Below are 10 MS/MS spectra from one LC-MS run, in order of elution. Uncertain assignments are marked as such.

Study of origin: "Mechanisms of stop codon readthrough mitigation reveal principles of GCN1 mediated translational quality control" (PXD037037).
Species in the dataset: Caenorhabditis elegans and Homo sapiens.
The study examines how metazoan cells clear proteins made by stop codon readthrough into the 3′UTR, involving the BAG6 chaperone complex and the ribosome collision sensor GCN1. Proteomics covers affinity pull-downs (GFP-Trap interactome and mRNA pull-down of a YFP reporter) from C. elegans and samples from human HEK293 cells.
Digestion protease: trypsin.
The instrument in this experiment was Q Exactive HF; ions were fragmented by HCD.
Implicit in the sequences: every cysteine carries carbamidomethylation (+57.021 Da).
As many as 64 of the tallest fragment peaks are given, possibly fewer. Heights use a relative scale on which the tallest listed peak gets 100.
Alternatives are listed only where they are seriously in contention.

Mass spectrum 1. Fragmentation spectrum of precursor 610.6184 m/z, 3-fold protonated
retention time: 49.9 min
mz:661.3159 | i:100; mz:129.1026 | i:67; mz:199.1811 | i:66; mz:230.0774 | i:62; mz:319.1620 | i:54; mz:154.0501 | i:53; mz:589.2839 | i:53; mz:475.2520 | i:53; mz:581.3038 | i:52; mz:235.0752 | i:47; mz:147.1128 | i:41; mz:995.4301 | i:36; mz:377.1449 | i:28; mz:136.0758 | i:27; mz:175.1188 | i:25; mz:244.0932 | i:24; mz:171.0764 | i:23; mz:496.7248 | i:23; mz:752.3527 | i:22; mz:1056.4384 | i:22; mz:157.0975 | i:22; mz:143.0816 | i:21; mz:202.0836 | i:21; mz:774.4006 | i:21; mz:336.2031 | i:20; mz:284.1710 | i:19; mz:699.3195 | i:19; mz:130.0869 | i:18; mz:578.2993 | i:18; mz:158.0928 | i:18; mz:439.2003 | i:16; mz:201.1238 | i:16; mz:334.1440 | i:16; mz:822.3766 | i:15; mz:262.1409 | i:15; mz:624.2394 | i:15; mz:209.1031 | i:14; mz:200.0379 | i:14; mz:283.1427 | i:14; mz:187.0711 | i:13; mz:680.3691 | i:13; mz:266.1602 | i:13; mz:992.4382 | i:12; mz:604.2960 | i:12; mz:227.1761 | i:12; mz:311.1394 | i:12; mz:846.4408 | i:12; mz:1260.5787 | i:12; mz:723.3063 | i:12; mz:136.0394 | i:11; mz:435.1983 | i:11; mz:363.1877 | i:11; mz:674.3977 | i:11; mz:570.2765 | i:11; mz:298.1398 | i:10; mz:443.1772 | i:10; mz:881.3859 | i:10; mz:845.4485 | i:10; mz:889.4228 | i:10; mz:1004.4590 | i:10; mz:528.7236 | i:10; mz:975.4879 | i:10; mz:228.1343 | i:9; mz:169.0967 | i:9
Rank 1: SM[Oxidation]VVHAGQDDLGEGVGDK [0.99]
Formula: C74H120N22O30S | Matched intensity: 41% | Taxon: Caenorhabditis elegans
Peaks accounted for: 147.11 = y1+, 262.14 = y2+, 319.16 = y3+, 475.25 = y5+, 604.30 = y6+, 661.32 = y7+, 774.40 = y8+, 889.42 = y9+, 1004.46 = y10+, 1260.58 = y13+, 699.32 = y14++, 235.08 = b2+, 334.14 = b3+, 570.28 = b5+, 1056.44 = b10+, 528.72 = b10++, 129.10 = y1-H2O+, 130.09 = y1-NH3+, 171.08 = b2-CH4SO+, 244.09 = int GEG, 336.20 = int VVH
Likely also present: LINEYPETDK, charge 2, m/z 611.31; its peaks: 227.18 = b2+, 363.19 = y3+, 589.28 = y5+, 752.35 = y6+, 881.39 = y7+, 995.43 = y8+

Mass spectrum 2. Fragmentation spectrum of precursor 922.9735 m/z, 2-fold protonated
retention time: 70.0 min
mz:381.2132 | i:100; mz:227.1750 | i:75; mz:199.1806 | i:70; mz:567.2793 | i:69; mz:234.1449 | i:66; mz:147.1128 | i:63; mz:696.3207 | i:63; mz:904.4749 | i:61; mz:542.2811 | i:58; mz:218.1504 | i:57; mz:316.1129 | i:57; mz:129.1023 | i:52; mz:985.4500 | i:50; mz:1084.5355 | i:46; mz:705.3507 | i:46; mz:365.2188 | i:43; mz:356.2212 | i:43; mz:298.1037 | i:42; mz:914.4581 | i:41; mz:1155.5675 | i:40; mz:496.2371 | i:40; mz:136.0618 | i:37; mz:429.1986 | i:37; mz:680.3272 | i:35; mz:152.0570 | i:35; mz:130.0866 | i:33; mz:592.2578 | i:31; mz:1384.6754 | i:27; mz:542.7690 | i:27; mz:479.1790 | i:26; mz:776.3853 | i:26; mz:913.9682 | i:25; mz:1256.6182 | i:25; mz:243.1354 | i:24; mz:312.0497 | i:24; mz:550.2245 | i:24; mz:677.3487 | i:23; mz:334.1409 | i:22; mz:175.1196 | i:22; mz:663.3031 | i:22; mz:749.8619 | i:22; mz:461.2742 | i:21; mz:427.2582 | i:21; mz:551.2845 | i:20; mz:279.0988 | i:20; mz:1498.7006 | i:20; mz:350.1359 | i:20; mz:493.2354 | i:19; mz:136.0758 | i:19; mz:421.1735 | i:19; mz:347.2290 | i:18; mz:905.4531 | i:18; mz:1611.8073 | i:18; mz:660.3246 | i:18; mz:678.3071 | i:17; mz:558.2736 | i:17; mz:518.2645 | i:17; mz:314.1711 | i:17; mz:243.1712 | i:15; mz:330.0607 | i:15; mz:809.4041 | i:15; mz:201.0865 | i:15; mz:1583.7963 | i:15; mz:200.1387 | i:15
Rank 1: RQIEEAEEVATQNLSK [0.99]
Formula: C76H129N23O30 | Matched intensity: 31% | Taxon: Caenorhabditis elegans
Peaks accounted for: 147.11 = y1+, 234.14 = y2+, 347.23 = y3+, 461.27 = y4+, 985.45 = b8+, 493.24 = b8++, 1084.54 = b9+, 542.77 = b9++, 1155.57 = b10+, 1256.62 = b11+, 1384.68 = b12+, 1498.70 = b13+, 749.86 = b13++, 1611.81 = b14+, 129.10 = y1-H2O+, 130.09 = y1-NH3+, 551.28 = y10-NH3++, 913.97 = precursor-H2O++, 914.46 = precursor-NH3++, 429.20 = int AEEV

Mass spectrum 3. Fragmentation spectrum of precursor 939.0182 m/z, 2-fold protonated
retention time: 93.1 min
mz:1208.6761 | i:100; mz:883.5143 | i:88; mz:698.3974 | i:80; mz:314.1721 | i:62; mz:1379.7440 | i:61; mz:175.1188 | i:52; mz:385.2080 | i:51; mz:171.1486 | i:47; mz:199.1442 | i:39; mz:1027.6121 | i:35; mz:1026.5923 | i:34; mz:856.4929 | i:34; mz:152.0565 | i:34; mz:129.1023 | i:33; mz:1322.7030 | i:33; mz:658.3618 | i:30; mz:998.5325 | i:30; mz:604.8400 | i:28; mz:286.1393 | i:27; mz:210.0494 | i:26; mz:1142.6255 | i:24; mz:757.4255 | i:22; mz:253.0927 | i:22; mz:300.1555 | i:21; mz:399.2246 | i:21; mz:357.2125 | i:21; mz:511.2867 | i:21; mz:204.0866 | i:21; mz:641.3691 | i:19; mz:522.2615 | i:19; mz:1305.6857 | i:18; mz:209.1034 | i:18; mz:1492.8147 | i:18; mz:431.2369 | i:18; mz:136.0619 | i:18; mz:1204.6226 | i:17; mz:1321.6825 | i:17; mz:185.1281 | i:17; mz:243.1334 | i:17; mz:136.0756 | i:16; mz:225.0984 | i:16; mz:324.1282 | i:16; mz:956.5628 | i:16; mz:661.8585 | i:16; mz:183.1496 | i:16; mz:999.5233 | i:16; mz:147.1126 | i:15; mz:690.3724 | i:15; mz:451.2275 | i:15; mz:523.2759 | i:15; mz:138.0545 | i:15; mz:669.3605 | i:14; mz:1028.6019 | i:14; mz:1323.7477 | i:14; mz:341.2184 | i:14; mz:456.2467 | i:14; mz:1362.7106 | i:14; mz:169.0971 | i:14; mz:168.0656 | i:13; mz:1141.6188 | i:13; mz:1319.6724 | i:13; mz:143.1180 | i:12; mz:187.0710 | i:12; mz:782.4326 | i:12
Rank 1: VVDALGNPIDGKGPIANAR [0.99]
Formula: C81H137N25O26 | Matched intensity: 60% | Taxon: Caenorhabditis elegans
Peaks accounted for: 175.12 = y1+, 431.24 = y4+, 641.37 = y6+, 698.40 = y7+, 883.51 = y9+, 998.53 = y10+, 1208.68 = y12+, 604.84 = y12++, 1322.70 = y13+, 661.86 = y13++, 1379.74 = y14+, 690.37 = y14++, 1492.81 = y15+, 782.43 = y16++, 199.14 = b2+, 314.17 = b3+, 385.21 = b4+, 669.36 = b7+, 1305.69 = y13-NH3+, 1362.71 = y14-NH3+, 658.36 = b14-H2O++, 171.15 = a2+, 357.21 = a4+, 185.13 = int AL, 187.07 = int DA, 286.14 = int VDA, 300.16 = int DAL, 399.22 = int VDAL, 511.29 = int PIDGK

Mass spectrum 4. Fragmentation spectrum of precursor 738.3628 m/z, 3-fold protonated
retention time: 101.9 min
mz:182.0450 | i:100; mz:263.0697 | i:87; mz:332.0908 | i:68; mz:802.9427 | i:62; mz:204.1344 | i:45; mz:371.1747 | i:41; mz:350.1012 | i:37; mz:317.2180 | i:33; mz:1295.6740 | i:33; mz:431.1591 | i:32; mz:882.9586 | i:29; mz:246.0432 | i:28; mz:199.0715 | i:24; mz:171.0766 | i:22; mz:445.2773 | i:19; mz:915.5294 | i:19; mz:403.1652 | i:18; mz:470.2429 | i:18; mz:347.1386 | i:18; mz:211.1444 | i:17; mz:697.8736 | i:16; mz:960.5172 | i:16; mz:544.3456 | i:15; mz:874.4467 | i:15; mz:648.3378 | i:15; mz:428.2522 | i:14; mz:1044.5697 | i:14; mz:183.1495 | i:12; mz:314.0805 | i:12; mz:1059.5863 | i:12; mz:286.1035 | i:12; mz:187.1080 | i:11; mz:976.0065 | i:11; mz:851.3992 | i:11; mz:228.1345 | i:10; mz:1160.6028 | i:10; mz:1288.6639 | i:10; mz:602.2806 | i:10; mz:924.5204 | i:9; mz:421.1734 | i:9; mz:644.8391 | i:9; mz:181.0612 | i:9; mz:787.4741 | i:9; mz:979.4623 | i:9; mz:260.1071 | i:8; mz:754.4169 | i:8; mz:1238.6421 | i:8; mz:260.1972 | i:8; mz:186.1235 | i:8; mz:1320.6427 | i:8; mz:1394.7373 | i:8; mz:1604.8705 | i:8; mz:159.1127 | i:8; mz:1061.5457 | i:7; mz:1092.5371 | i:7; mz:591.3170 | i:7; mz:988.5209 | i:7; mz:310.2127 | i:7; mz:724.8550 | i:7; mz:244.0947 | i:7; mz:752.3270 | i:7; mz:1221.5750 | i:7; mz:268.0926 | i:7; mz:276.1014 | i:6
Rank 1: DM[Oxidation]SVCPLVGGHEGAGSVVQIGK [0.99]
Formula: C92H153N27O32S2 | Matched intensity: 68% | Taxon: Caenorhabditis elegans
Peaks accounted for: 204.13 = y2+, 317.22 = y3+, 159.11 = y3++, 445.28 = y4+, 544.35 = y5+, 787.47 = y8+, 915.53 = y10+, 1044.57 = y11+, 591.32 = y12++, 1238.64 = y13+, 1295.67 = y14+, 648.34 = y14++, 1394.74 = y15+, 697.87 = y15++, 754.42 = y16++, 1604.87 = y17+, 802.94 = y17++, 882.96 = y18++, 976.01 = y20++, 263.07 = b2+, 350.10 = b3+, 186.12 = y2-H2O+, 187.11 = y2-NH3+, 428.25 = y4-NH3+, 874.45 = y18-NH3++, 199.07 = b2-CH4SO+, 286.10 = b3-CH4SO+, 332.09 = b3-H2O+, 431.16 = b4-H2O+, 183.15 = int PL-CO, 211.14 = int PL, 228.13 = int VQ, 260.11 = int VC, 310.21 = int PLV, 347.14 = int SVC, 371.17 = int CPL, 470.24 = int VCPL

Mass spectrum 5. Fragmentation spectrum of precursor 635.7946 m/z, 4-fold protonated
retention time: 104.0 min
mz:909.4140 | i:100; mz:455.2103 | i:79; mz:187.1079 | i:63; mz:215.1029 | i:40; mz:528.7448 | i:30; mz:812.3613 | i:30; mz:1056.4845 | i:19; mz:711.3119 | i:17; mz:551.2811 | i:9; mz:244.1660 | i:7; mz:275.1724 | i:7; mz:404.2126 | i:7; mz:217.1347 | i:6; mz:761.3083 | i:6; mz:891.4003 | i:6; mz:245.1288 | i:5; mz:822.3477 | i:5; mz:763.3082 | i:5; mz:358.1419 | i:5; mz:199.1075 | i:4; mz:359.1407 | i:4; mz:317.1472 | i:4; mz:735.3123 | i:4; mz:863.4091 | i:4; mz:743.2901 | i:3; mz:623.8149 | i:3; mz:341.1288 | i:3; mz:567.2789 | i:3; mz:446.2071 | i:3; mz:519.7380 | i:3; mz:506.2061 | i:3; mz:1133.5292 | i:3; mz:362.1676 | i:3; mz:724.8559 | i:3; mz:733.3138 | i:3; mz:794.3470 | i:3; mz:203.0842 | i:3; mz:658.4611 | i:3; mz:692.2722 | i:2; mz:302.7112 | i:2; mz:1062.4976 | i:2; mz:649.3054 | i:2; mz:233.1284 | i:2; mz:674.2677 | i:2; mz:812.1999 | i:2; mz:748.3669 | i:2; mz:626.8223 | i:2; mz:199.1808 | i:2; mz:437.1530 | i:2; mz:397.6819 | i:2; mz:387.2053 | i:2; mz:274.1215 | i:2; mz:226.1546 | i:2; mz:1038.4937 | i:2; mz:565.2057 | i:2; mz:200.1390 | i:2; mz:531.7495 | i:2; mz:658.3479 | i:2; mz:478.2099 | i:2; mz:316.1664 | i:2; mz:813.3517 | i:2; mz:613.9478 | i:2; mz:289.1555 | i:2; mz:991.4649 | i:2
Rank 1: ADRDESSPYAAMLAAQDVADRCK [0.90]
Formula: C103H166N32O39S2 | Matched intensity: 7% | Taxon: Caenorhabditis elegans
Peaks accounted for: 649.31 = y5+, 748.37 = y6+, 863.41 = y7+, 991.46 = y8+, 1062.50 = y9+, 531.75 = y9++, 1133.53 = y10+, 567.28 = y10++, 623.81 = y11++, 724.86 = y13++, 674.27 = b6+, 761.31 = b7+, 743.29 = b7-H2O+, 733.31 = a7+

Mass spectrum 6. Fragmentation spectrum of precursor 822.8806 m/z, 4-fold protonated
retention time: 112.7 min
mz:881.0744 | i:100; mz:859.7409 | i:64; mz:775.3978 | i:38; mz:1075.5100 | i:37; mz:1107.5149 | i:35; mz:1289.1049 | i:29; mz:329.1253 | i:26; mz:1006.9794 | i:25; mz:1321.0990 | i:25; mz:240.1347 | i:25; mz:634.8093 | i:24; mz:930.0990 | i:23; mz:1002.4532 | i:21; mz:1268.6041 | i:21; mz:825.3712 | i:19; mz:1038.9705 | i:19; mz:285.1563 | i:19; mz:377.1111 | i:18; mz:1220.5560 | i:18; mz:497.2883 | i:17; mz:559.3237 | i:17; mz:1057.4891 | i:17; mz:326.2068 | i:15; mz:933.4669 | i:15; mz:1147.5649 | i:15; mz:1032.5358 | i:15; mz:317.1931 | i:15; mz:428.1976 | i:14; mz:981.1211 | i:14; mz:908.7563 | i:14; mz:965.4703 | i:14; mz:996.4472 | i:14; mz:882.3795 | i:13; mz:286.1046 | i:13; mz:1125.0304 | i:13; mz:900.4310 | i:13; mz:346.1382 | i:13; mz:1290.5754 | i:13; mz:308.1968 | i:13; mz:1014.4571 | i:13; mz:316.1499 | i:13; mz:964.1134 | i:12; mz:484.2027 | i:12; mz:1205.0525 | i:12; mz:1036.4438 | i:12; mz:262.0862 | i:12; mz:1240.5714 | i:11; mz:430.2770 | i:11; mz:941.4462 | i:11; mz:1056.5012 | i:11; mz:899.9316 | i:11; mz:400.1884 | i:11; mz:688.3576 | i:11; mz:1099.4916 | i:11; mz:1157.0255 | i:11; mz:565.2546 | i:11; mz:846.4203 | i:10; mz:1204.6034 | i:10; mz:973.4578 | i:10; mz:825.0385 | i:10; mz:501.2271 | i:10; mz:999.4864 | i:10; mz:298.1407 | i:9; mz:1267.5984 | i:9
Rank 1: ANVDTFPACVHMM[Oxidation]SNEREHLSSEALEAAR [0.80]; or ANVDTFPACVHM[Oxidation]MSNEREHLSSEALEAAR [0.20]
The peaks do not settle the modification site.
Taxon: Caenorhabditis elegans
Peaks accounted for, assuming the first: 317.19 = y3+, 559.32 = y5+, 846.42 = y8+, 933.47 = y9+, 899.93 = y16++, 973.46 = y17++, 1038.97 = y18++, 1107.51 = y19++, 1157.03 = y20++, 825.04 = y21+++, 1321.10 = y23++, 881.07 = y23+++, 930.10 = y24+++, 285.16 = b3+, 400.19 = b4+, 501.23 = b5+, 1006.98 = y18-CH4SO++, 1075.51 = y19-CH4SO++, 1289.10 = y23-CH4SO++, 484.20 = b5-NH3+, 1057.49 = b10-H2O+, 298.14 = int VDT-H2O, 316.15 = int VDT, 329.13 = int PAC, 428.20 = int PACV, 565.25 = int PACVH, 825.37 = y21+++ iso1, 900.43 = y16++ iso1

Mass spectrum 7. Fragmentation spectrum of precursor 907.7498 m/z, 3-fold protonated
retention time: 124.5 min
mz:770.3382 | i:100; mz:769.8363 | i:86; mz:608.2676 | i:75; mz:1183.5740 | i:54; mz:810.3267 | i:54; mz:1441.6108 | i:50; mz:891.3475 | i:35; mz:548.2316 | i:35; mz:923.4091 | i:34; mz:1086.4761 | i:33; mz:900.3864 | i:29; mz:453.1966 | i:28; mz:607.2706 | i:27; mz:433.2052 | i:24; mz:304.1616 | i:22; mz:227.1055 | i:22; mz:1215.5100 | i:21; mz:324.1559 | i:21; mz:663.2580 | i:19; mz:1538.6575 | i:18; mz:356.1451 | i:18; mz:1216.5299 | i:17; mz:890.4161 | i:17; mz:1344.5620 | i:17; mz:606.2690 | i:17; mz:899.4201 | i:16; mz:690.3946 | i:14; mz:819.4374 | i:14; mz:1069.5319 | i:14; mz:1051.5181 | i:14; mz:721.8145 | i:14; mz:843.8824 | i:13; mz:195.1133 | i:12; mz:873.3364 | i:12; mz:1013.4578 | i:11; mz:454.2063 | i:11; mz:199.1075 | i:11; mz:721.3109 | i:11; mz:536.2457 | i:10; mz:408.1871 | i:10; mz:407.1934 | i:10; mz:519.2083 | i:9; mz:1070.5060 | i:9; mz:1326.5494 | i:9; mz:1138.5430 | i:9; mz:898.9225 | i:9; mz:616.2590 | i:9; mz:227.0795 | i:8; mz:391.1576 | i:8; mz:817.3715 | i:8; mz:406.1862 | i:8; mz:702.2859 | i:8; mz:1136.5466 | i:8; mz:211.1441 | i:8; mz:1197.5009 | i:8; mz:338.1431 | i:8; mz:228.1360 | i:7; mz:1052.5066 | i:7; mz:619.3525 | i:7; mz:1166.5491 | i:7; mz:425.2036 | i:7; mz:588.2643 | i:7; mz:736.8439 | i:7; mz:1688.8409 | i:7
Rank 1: VALPTHAESYNPPEEYIFDDEER [0.99]
Formula: C121H173N29O43 | Matched intensity: 71% | Taxon: Caenorhabditis elegans
Peaks accounted for: 304.16 = y2+, 433.21 = y3+, 548.23 = y4+, 663.26 = y5+, 810.33 = y6+, 923.41 = y7+, 1086.48 = y8+, 1215.51 = y9+, 608.27 = y9++, 1344.56 = y10+, 1441.61 = y11+, 721.31 = y11++, 1538.66 = y12+, 769.84 = y12++, 619.35 = b6+, 690.39 = b7+, 819.44 = b8+, 1069.53 = b10+, 1183.57 = b11+, 1197.50 = y9-H2O+, 1326.55 = y10-H2O+, 1051.52 = b10-H2O+, 1166.55 = b11-NH3+, 195.11 = int PP, 199.11 = int PT, 211.14 = int LP, 324.16 = int PPE, 338.14 = int HAE, 356.15 = int PEE, 453.20 = int PPEE, 519.21 = int PEEY, 536.25 = int PTHAE, 616.26 = int PPEEY, 721.81 = y11++ iso1, 770.34 = y12++ iso1

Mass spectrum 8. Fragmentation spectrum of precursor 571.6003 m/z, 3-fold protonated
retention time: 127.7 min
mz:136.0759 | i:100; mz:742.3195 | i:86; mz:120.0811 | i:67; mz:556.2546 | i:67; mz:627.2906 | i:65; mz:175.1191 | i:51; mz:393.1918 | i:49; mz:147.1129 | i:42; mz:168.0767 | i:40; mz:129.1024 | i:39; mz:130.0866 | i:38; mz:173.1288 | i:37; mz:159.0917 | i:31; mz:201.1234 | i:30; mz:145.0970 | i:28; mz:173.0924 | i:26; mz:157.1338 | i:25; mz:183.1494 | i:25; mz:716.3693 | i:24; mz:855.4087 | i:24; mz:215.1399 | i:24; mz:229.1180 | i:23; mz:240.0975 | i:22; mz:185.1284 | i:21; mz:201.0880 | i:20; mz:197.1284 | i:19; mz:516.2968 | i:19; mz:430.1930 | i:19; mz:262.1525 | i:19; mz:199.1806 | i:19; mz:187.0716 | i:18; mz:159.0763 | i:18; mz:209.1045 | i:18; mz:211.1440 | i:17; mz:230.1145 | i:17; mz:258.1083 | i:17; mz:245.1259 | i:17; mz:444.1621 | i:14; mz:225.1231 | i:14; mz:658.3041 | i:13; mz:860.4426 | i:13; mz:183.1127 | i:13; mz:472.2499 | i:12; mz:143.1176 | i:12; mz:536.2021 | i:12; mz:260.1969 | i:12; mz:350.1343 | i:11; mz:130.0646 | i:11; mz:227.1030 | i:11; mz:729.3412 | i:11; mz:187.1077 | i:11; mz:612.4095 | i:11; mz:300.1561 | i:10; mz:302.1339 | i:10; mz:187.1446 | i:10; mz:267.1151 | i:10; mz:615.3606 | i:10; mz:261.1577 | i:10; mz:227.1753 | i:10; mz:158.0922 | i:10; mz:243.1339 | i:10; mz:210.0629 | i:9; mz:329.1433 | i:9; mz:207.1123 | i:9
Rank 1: TAEQLDAELDAYMSR [0.99]
Formula: C71H113N19O28S | Matched intensity: 41% | Taxon: Caenorhabditis elegans
Peaks accounted for: 175.12 = y1+, 262.15 = y2+, 393.19 = y3+, 556.25 = y4+, 627.29 = y5+, 742.32 = y6+, 855.41 = y7+, 173.09 = b2+, 302.13 = b3+, 430.19 = b4+, 658.30 = b6+, 729.34 = b7+, 158.09 = y1-NH3+, 245.13 = y2-NH3+, 145.10 = a2+, 300.16 = int LDA, 329.14 = int AEQ, 350.13 = int DAY, 136.08 = Imm-Y

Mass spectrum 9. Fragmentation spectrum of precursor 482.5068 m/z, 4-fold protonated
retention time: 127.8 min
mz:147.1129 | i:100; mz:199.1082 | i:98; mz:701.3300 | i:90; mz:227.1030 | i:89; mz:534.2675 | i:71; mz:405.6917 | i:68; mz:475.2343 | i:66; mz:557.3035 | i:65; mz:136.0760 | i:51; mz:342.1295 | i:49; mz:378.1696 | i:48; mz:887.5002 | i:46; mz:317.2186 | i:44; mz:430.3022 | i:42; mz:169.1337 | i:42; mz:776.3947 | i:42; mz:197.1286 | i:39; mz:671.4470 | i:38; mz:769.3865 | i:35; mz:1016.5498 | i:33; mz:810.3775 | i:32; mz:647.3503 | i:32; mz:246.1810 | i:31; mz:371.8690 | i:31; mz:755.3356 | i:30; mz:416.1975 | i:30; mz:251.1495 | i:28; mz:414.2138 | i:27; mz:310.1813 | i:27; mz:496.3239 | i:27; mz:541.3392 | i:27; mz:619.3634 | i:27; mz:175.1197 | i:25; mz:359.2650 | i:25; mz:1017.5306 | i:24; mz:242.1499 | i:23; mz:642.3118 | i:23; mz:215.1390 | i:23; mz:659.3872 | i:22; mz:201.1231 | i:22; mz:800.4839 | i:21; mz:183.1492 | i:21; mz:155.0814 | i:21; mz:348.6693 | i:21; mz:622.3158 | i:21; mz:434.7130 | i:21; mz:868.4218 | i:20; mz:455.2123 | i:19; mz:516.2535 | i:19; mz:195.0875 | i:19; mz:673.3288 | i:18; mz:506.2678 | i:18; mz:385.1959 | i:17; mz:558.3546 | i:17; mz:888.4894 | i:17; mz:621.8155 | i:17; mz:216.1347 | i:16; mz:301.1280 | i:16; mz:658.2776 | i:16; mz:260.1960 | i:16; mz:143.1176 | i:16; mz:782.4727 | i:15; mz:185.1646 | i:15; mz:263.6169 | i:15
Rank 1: SKGMAPELPEDLYHLVK [0.99]
Formula: C87H139N21O26S | Matched intensity: 39% | Taxon: Caenorhabditis elegans
Peaks accounted for: 147.11 = y1+, 246.18 = y2+, 359.27 = y3+, 496.32 = y4+, 659.39 = y5+, 887.50 = y7+, 1016.55 = y8+, 557.30 = y9++, 371.87 = y9+++, 216.13 = b2+, 475.23 = b5+, 701.33 = b7+, 199.11 = b2-NH3+, 342.13 = int PED, 414.21 = int LYH, 455.21 = int LPED, 755.34 = int PEDLYH, 136.08 = Imm-Y

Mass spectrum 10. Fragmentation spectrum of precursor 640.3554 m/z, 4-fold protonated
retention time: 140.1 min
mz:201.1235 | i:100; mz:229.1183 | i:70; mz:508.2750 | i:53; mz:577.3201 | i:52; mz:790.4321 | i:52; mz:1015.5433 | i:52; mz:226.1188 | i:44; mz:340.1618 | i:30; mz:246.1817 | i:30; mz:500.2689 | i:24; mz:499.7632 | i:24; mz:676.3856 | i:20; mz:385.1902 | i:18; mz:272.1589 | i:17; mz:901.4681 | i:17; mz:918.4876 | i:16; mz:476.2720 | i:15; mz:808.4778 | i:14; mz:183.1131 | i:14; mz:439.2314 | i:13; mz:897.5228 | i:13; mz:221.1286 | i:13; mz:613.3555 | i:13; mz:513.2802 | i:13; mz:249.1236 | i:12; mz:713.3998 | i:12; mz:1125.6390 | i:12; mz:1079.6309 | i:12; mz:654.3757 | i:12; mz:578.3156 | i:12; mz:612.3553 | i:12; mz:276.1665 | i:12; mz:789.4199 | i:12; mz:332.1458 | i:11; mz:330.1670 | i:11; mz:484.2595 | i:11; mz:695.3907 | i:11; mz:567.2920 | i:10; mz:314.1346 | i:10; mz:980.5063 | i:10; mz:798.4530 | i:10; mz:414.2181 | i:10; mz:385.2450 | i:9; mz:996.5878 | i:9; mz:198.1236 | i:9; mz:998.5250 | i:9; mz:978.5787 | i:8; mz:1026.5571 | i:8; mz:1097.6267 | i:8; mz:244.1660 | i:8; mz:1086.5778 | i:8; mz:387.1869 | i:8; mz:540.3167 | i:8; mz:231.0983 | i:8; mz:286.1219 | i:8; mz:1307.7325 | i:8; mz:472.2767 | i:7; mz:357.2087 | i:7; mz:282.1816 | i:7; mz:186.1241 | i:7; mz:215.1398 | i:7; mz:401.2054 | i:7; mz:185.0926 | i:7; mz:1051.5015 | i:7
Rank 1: VETGIIKPGMVVTFAPQNVTTEVK [0.99]
Formula: C115H192N28O35S | Matched intensity: 78% | Taxon: Caenorhabditis elegans
Peaks accounted for: 246.18 = y2+, 476.27 = y4+, 577.32 = y5+, 676.39 = y6+, 790.43 = y7+, 918.49 = y8+, 1015.54 = y9+, 508.28 = y9++, 1086.58 = y10+, 229.12 = b2+, 330.17 = b3+, 387.19 = b4+, 500.27 = b5+, 613.36 = b6+, 1026.56 = b10+, 1125.64 = b11+, 357.21 = y3-H2O+, 901.47 = y8-NH3+, 998.53 = y9-NH3+, 499.76 = y9-NH3++, 1307.73 = b13-H2O+, 654.38 = b13-H2O++, 201.12 = a2+, 472.28 = a5+, 198.12 = int PQ-CO, 221.13 = int TF-CO, 226.12 = int PQ, 231.10 = int ET, 249.12 = int TF, 272.16 = int TGI, 286.12 = int PGM, 314.13 = int TTE-H2O, 332.15 = int TTE, 340.16 = int PQN, 385.19 = int PGMV, 385.25 = int TGII, 401.21 = int ETGI, 414.22 = int KPGM, 439.23 = int PQNV, 484.26 = int PGMVV